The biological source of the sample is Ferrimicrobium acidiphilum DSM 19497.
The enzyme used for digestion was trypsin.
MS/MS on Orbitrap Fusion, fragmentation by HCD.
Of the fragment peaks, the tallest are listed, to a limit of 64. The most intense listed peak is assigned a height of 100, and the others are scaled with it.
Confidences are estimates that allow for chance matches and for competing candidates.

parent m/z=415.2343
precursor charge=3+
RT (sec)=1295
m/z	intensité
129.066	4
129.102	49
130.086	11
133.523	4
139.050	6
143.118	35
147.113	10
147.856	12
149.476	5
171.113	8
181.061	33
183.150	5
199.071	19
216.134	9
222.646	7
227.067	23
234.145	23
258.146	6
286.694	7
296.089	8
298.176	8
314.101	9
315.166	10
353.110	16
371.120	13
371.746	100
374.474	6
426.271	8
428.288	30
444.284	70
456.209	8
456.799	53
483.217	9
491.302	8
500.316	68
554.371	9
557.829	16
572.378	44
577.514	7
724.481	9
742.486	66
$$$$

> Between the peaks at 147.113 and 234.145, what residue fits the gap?
The two peaks differ by 87.032; this matches serine (S), residue mass 87.032.

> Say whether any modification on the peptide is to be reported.
Nope.

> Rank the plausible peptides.
EDSGIGIKPISK
Match confidence: secure
Next best: n/a

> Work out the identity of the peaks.
147.113: y1
234.145: y2
444.284: y4
222.646: y4^2
572.378: y5
286.694: y5^2
742.486: y7
371.746: y7^2
428.288: y8^2
456.799: y9^2
500.316: y10^2
557.829: y11^2
129.102: y1-18
130.086: y1-17
216.134: y2-18
426.271: y4-18
554.371: y5-18
724.481: y7-18
227.067: b2-18
314.101: b3-18
371.120: b4-18
143.118: int GI-28
171.113: int GI
258.146: int SGI
298.176: int PIS
315.166: int SGIG

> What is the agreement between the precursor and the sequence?
-0.7 ppm, based on a calculated m/z of 415.2346.

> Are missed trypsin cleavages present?
No, none.

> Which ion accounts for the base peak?
m/z: 371.746 | Ion: y7^2 | Description: the last 7 residues (GIKPISK), charge 2+

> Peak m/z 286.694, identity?
Assignment for m/z 286.694: y5^2, i.e. the last 5 residues (KPISK), charge 2+.